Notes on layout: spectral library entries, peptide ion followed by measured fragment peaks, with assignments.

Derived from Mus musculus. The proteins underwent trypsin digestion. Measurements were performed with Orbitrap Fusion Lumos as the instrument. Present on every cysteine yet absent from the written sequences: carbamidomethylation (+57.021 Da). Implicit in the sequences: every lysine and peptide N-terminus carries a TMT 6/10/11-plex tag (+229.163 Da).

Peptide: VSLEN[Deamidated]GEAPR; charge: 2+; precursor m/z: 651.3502
136.076 5
141.102 8
158.056 6
158.093 13 y1-NH3
169.097 6
173.150 7
175.119 94 y1
178.294 5
186.088 5
188.160 6
201.098 5
230.171 74 intact tag
239.095 6
248.181 13
255.109 7
255.146 11 y2-NH3
273.120 12
273.213 14
290.146 100
301.208 20
301.244 9 a1
315.260 7
329.239 10 b1
343.209 12 y3
343.255 12
359.029 15
359.213 5
376.276 8
386.701 4
388.146 6
401.271 9
405.173 12
416.271 8 b2
429.266 37
458.236 6
472.297 14
487.272 8
501.231 5
502.284 6
514.356 7
518.258 39
529.273 36 y5
529.356 5 b3
542.350 18
573.345 4
587.278 13
601.340 10
658.399 6 b4
670.408 10
730.382 13
772.395 9
773.424 8 b5
785.436 52
787.404 9
915.464 5
959.488 9 b7
973.455 5 y9
1002.488 7
1013.545 15
1073.521 7
1127.537 5
1144.560 15
1145.559 25
1147.571 14
Posterior probability: 0.99

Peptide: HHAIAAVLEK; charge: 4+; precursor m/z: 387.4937
120.081 9
157.126 2
157.134 4 internal AI-CO
158.093 2
173.150 6
175.119 6
175.157 5
176.160 7
185.129 3 internal AI
188.160 4
226.043 2
227.040 2
227.634 3
230.171 66 intact tag
238.651 18
239.140 2
247.197 2
248.181 11
252.648 87 b2++
256.166 3 internal AIA
259.198 2
273.213 3
274.169 15
287.192 5
287.665 3
288.167 100 b3++
289.208 2
299.192 4
316.219 21
317.716 1
321.706 2
330.711 25
331.255 2
339.235 3 a1
344.214 34
344.709 34 b4++
345.197 2
345.253 2
359.269 5
366.229 3
367.230 39 b1
370.229 3
376.276 46 y1
377.239 2
380.227 32 b5++
393.225 3 internal HAIA
400.276 2
415.746 7 b6++
422.262 2
450.256 3
471.761 2
476.294 3 a2
478.287 2
487.308 11 y2-H2O
504.289 21 b2
504.315 2
505.319 33 y2
506.282 3
575.326 17 b3
618.404 5 y3
619.423 2
688.409 2 b4
759.448 4 b5
830.483 2 b6
Posterior probability: 0.99

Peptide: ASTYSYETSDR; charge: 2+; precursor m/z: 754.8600
136.076 30 Y immonium
155.082 14
158.093 19 y1-NH3
175.119 100 y1
176.160 4
186.153 5
188.160 5
201.087 7
213.087 6
223.108 5 internal YS-CO
226.155 8
229.082 10
230.171 55 intact tag
251.103 6 internal YS
254.150 15
255.145 5
257.161 6
271.177 6
273.120 8 y2-NH3
273.213 20 a1
290.147 4 y2
293.113 4 internal YE
301.208 22 b1
314.182 5
328.151 4
360.152 8 y3-NH3
360.245 5 a2
368.230 6
377.179 4 y3
380.146 4 internal SYE
388.240 17 b2
394.209 5
411.236 57
425.204 4
428.262 13
445.262 4
461.199 4 y4-NH3
461.293 6 a3
471.278 5 b3-H2O
478.226 20 y4
482.225 7
489.288 19 b3
624.355 8 a4
652.351 23 b4
711.388 7 a5
721.372 16 b5-H2O
725.394 11
737.395 16
739.383 38 b5
745.853 5 p-H2O++
857.362 9 y7
874.451 9 a6
884.436 5 b6-H2O
902.446 10 b6
1020.426 7 y8
1031.486 13 b7
1208.506 9 y10
1279.541 8
1334.577 5
1336.568 6
1350.579 10
1351.580 22
1353.588 16
1354.588 20
Posterior probability: 0.99

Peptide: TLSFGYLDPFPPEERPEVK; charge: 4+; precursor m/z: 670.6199
120.081 28 F immonium
136.076 76 Y immonium
169.134 8
185.093 4 internal DP-CO
193.098 8
197.129 4
213.087 7 internal DP
217.134 31 internal PF-CO
227.103 5 internal PE
229.119 4 internal LD
230.171 30 intact tag
245.129 12 internal PF
248.181 9
249.160 4
303.224 4 a1
312.156 8
324.156 4 internal PPE
331.219 19 b1
376.277 22 y1
404.899 7 y8+++
416.308 5 a2
429.275 8 y5++
437.249 15 y9+++
444.303 19 b2
470.226 4
473.329 5
475.345 9 y2
493.796 19 y6++
503.340 4 a3
513.327 9 b3-H2O
531.335 34 b3
558.318 6 y7++
567.278 4
584.373 4
598.332 5 y8-NH3++
606.844 58 y8++
609.300 6 internal PPEER
632.309 4
646.858 12 y9-NH3++
650.409 7 a4
655.371 100 y9++
660.393 7 b4-H2O
678.404 19 b4
690.380 5
701.441 23 y4
707.430 4 a5
728.905 14 y10++
735.425 89 b5
777.431 33 y11++
777.933 36 y11++ iso1
817.390 3
835.395 3
870.493 26 a6
898.488 36 b6
1011.571 5 b7
1126.599 23 b8
1151.605 4
1152.606 9
1154.614 5
1155.615 6
1212.677 7 y8
1309.731 9 y9
1396.727 8
1399.737 6
Posterior probability: 0.99